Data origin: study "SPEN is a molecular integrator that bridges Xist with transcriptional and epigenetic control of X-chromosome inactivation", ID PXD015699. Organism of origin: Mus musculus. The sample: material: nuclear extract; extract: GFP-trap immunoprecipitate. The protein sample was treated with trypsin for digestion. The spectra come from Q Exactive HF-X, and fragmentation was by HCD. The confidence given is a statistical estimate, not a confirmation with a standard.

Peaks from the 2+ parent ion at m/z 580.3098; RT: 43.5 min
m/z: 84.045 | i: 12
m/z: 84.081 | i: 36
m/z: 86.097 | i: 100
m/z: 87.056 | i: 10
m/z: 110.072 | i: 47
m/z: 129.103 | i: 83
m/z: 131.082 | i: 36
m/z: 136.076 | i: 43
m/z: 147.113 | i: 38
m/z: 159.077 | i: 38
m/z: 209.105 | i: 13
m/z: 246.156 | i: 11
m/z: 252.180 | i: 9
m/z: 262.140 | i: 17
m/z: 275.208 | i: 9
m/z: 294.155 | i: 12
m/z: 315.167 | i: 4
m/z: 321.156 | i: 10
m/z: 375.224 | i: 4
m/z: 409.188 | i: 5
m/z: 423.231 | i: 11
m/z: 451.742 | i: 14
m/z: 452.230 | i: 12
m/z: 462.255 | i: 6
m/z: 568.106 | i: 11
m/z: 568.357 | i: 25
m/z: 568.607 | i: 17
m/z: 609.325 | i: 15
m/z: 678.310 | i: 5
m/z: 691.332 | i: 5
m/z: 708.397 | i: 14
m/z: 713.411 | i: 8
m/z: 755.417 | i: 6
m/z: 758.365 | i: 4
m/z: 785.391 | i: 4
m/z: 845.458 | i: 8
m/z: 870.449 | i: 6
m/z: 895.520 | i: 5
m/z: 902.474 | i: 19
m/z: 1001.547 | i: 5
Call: SAVGHVFSLDK 99%
Modifications: none; Mass error: +1.5 ppm; Explained intensity: 71%; Bond coverage: 9 of 10; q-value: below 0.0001; Protein: Protein virilizer homolog (Virma, A2AIV2); Residues: 809-819; Precursor neutral mass: 1158.605 Da; Stretches of unproven order: S1-A2
Peak assignments:
imm L/I	86.097
y1-H2O	129.103
imm H	110.072
y1	147.113
b2	159.077
imm K-NH3	84.081
a2	131.082
y8	902.474
y2	262.140
y5	609.325
y8++	451.742
y6	708.397
b5	452.230
int. VGH	294.155
y7++	423.231
y7	845.458
y4	462.255
y9	1001.547
y3	375.224
b4	315.167
b8	785.391